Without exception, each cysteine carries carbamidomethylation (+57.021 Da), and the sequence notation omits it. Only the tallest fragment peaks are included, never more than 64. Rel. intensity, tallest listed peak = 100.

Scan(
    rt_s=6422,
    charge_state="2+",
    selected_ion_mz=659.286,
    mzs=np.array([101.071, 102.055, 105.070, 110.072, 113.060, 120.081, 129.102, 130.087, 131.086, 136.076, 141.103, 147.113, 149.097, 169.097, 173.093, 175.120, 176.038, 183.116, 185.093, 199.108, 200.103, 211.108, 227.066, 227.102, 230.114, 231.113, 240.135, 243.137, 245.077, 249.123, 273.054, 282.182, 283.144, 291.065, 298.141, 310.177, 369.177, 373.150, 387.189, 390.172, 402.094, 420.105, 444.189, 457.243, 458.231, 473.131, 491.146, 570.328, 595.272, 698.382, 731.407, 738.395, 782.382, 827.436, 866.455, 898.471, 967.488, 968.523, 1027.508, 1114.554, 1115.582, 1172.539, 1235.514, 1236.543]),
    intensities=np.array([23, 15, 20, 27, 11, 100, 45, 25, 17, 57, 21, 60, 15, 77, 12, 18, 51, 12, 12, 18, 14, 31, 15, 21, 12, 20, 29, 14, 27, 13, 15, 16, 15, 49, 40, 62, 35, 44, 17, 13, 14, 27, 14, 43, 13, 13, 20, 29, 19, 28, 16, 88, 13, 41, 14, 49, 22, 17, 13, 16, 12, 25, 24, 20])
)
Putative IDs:
  [Formyl]-M[Oxidation]DEAEQLFYK - 85%
  none of these - 15%
PTMs: formylation on the N-terminus and oxidation on M1
Chemical formula: C58H84N12O21S
Calculated mass: 1316.5595 Da
Explained intensity: 48%
Backbone bonds with an ion: 9 of 9
Protein match: ATP synthase subunit gamma, mitochondrial (ATP3, P38077)
Protein positions: 77-86
Protein's organism: Saccharomyces cerevisiae
Order taken from the database: none
Peak labels: Imm-Q = 101.071, Imm-E = 102.055, Imm-F = 120.081, y1-H2O+ = 129.102, y1-NH3+ = 130.087, Imm-Y = 136.076, y1+ = 147.113, b1+ = 176.038, b2-CH4SO+ = 227.066, int(DE) = 245.077, b2-H2O+ = 273.054, b2+ = 291.065, y2+ = 310.177, b3-H2O+ = 402.094, b3+ = 420.105, y3+ = 457.243, b4-H2O+ = 473.131, b4+ = 491.146, y4+ = 570.328, y5+ = 698.382, y6+ = 827.436, y7+ = 898.471, y8+ = 1027.508

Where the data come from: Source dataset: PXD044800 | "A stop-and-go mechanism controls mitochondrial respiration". Sample origin: Saccharomyces cerevisiae. Experimental condition: material: mitochondria. Digestion protease: trypsin. Source instrument: Orbitrap Exploris 480.